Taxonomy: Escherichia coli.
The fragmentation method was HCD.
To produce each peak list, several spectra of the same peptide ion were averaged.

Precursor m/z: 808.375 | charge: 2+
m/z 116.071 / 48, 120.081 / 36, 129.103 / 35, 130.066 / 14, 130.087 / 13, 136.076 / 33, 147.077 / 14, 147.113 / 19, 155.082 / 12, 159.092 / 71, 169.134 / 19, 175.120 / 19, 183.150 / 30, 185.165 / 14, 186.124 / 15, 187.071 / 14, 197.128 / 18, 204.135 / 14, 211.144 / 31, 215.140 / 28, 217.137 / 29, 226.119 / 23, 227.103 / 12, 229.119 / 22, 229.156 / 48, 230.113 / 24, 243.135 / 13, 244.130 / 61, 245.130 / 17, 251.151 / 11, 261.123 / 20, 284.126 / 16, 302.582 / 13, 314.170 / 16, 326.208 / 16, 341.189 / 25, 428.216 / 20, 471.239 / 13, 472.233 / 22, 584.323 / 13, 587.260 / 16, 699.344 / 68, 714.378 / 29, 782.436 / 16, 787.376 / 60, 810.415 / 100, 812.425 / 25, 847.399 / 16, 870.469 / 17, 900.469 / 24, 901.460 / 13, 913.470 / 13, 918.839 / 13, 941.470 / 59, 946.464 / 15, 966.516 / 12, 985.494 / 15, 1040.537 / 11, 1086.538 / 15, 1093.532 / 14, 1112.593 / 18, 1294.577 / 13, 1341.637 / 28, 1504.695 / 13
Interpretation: EVGEDWISLDMHGK
Match probability: 99%
PTMs: none; Elemental formula: C70H106N18O24S; Calculated monoisotopic mass: 1614.7348 Da; Intensity explained: 23%; Protein: UDP-N-acetylglucosamine 1-carboxyvinyltransferase (murA, P0A749); Residues: 274-287; Residues the ladder does not order: E1-V2, G3-D5, S8-L9
Peak identities: 129.103 y(1)-H2O; 130.087 y(1)-NH3; 147.113 y(1); 159.092 imm W; 186.124 y(2)-H2O; 204.135 y(2); 229.119 b(2); 341.189 y(3); 472.233 y(4); 587.260 y(5); 787.376 y(7); 900.469 y(8); 901.460 y(8) iso1; 1086.538 y(9)